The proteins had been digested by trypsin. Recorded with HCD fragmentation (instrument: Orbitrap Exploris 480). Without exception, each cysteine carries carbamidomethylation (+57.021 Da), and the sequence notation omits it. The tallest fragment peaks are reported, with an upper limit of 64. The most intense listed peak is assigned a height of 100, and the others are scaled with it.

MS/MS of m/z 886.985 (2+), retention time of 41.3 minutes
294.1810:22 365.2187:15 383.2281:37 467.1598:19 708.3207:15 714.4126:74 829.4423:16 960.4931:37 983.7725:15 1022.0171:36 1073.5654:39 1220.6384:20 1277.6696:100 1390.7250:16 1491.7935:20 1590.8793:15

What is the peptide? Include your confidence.
1. APLTIGFLMDPLETVR [firm, 99%]

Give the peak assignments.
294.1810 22 ?
365.2187 15 b4-18
383.2281 37 b4
467.1598 19 ?
708.3207 15 ?
714.4126 74 y6
829.4423 16 y7
960.4931 37 y8
983.7725 15 ?
1022.0171 36 ?
1073.5654 39 y9
1220.6384 20 y10
1277.6696 100 y11
1390.7250 16 y12
1491.7935 20 y13
1590.8793 15 ?